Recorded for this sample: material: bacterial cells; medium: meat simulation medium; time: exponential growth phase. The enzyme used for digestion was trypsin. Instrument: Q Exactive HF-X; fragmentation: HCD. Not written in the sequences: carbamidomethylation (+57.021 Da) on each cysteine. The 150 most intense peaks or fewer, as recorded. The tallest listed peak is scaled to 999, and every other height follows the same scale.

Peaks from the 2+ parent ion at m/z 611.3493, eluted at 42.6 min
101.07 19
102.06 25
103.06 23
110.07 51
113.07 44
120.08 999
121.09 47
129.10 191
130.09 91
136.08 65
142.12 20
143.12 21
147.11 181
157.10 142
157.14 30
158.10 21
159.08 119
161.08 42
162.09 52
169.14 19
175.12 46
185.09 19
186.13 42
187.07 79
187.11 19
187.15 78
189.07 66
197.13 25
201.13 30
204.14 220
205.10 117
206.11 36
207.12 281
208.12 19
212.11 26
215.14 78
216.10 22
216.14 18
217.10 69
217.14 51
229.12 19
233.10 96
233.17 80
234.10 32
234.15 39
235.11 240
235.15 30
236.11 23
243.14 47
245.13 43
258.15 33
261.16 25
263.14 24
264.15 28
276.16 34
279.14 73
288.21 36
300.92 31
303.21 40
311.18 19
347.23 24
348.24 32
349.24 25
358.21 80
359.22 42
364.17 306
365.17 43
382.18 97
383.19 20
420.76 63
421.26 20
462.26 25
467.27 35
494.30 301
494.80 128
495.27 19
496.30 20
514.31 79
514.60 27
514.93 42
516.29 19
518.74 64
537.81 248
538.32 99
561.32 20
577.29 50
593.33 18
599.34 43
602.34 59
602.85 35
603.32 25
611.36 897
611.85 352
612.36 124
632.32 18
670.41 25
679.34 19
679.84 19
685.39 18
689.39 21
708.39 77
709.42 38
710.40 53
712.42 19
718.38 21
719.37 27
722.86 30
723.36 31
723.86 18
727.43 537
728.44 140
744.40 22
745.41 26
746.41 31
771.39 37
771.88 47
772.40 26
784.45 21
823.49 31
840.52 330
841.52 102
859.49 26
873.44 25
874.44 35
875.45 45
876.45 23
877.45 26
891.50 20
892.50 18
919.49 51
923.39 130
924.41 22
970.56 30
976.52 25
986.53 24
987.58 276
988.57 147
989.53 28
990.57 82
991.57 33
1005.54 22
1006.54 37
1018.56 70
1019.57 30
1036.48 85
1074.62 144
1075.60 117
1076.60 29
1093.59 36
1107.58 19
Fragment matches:
- y1, 147.11
- y2, 204.14
- y3, 303.21
- y5, 514.31
- y6, 670.41
- y7, 727.43
- y8, 840.52
- y8^2+, 420.76
- y9, 987.58
- y9^2+, 494.30
- y10, 1074.62
- y10^2+, 537.81
- b2, 235.11
- b3, 382.18
- b6, 708.39
- b8, 919.49
- b9, 1018.56
- y1-18, 129.10
- y1-17, 130.09
- y2-18, 186.13
- y2-17, 187.11
- y7-17, 710.40
- y8-17, 823.49
- y9-17, 970.56
- b2-18, 217.10
- b3-18, 364.17
- a2, 207.12
- a8, 891.50
- a9, 990.57
- parent-18^2+, 602.34
- int(VG), 157.10
- int(PN), 212.11
- int(FI-28), 233.17
- int(FI), 261.16
- int(PNV), 311.18
- imm. F, 120.08
- imm. F 13C, 121.09
- int(VG) 13C, 158.10
- a2 13C, 208.12
- b2 13C, 236.11
- b3-18 13C, 365.17
- b3 13C, 383.19
- y8^2+ 13C, 421.26
- y9^2+ 13C, 494.80
- y10^2+ 13C, 538.32
- parent-18^2+ 13C, 602.85
- y7 13C, 728.44
- y8 13C, 841.52
- a8 13C, 892.50
- a9 13C, 991.57
- b9 13C, 1019.57
Rank 1: FSFIGRPNVGK
Posterior probability: 99%
Also possible: -
Share of listed intensity explained: 55%
Bond coverage: 9 of 10
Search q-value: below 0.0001
Source protein: GTPase Der (der, A0A2R8A0H8)
Further peaks fit a co-eluting peptide: TMIELDGTPNK, charge 2, m/z 609.81; its peaks: b2 233.10, y3 358.21, y7 744.40, y8 873.44, y9 986.53